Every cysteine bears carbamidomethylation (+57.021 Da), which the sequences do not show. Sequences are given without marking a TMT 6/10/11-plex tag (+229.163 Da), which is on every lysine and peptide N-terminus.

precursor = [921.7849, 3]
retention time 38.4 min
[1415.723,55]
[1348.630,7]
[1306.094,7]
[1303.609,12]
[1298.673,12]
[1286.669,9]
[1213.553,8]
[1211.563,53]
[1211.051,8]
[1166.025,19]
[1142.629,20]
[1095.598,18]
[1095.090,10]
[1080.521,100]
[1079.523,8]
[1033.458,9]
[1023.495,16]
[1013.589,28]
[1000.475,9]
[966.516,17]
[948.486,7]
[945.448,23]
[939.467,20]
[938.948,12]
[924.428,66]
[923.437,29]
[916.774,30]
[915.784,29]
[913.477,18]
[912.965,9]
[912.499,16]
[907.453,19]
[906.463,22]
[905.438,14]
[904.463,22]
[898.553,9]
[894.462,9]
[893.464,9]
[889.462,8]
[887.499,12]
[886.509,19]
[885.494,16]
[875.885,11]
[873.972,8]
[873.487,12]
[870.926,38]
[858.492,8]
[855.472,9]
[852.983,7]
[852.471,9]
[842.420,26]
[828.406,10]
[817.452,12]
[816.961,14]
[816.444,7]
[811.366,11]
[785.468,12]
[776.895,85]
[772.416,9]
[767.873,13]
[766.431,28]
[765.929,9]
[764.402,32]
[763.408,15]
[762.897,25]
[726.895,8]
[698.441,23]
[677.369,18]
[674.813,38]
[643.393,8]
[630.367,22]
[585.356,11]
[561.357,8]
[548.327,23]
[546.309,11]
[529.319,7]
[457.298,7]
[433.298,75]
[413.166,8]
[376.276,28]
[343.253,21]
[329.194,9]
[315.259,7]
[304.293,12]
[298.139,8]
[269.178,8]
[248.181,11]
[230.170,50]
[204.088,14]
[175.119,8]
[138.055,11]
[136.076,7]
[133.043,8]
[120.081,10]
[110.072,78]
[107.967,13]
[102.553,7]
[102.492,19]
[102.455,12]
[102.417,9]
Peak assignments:
- H immonium, 110.072
- C(cam) immonium, 133.043
- whole tag, 230.170
- a1, 315.259
- b1, 343.253
- y1, 376.276
- y2, 433.298
- b2, 457.298
- y3, 548.327
- b3, 585.356
- y10^2, 674.813
- y4, 677.369
- b4, 698.441
- y5, 764.402
- b12^2, 776.895
- b5, 785.468
- y13^2, 811.366
- b13^2, 842.420
- b14^2, 870.926
- y14^2, 875.885
- b6, 898.553
- p-18^3, 915.784
- y6, 924.428
- b16^2, 1000.475
- b7, 1013.589
- y7, 1023.495
- y17^2, 1033.458
- y8, 1080.521
- b8, 1142.629
- b19^2, 1166.025
- y20^2, 1211.051
- y9, 1211.563
- b10, 1286.669
- y10, 1348.630
- b11, 1415.723
Hits:
* INQISLDESGEHMGVCSEDGK, probability 99%
Modified residues: only the fixed ones; Molecular formula: C108[13C]8H189N29[15N]2O42S2; Theoretical neutral mass: 2762.3257 Da; Observed mass: 2762.333 Da; Order not fixed by the main ion series: S9-G10

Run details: Organism of origin: Rattus norvegicus. Sample conditions: material: adenohypophysis; multiplexed conditions: negative control and GnRH (gonadorelin) treated. Digested with trypsin. Tandem mass spectra were obtained on Q Exactive HF by means of HCD fragmentation.